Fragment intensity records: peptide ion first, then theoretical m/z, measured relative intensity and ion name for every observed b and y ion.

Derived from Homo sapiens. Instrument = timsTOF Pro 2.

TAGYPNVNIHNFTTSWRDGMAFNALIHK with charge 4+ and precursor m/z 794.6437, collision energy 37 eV
230.114[100] <b3>
284.172[98] <y2>
393.177[49] <b4>
581.377[22] <y5>
604.273[54] <b6>
695.420[45] <y6>
703.341[30] <b7>
930.468[54] <b9>
1037.990[13] <b18++>
1101.587[12] <y10>
1123.550[32] <y19++>
1180.092[46] <y20++>
1181.570[41] <b11>
1392.195[51] <y24++>

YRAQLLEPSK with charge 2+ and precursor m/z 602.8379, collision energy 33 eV
234.145[64] <y2>
331.198[85] <y3>
460.240[94] <y4>
519.267[100] <b4>
632.352[84] <b5>
686.408[39] <y6>
745.436[96] <b6>
814.467[65] <y7>
874.478[53] <b7>
1058.563[19] <b9>

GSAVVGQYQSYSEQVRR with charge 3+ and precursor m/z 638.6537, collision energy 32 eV
315.166[42] <b4>
722.352[48] <y11++>
750.863[100] <y12++>
800.397[71] <y13++>
849.932[22] <y14++>
885.450[46] <y15++>

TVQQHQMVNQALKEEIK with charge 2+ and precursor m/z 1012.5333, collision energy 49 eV
646.377[62] <y5>
759.461[100] <y6>
1072.600[19] <y9>
1302.709[54] <y11>
1378.690[58] <b12>